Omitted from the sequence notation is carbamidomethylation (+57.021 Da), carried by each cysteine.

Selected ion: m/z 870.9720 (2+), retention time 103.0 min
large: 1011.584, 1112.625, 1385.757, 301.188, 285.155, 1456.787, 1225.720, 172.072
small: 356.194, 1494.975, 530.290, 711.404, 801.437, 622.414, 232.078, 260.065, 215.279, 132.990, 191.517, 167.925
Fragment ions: 301.188 y3 +PGK | 530.290 y5 +TQ | 801.437 y8 +SAL | 1011.584 y10 +PI | 1112.625 y11 +T | 1225.720 y12 +I | 1385.757 y13 +C | 1456.787 y14 +A | 172.072 b2 +NG | 285.155 b3 +L | 356.194 b4 +A
Assignment: NGLACITPISALTQPGK, probability 99%
Elemental formula: C75H129N21O24S | Mass error: +3.1 ppm | Intensity explained: 86% | Precursor neutral mass: 1739.929 Da | Residues the ladder does not order: N1-G2, P8-I9, S10-L12, T13-Q14, P15-K17

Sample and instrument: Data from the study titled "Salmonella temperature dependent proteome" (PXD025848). Taxon: Salmonella enterica subsp. enterica serovar Typhimurium str. 14028S. The sample: strain: 14028s (NCTC 12023); genotype: wild type; material: whole cell lysate; treatment: growth temperature 20 °C; medium: LB medium. The sample was digested using trypsin. Instrument used: Q Exactive.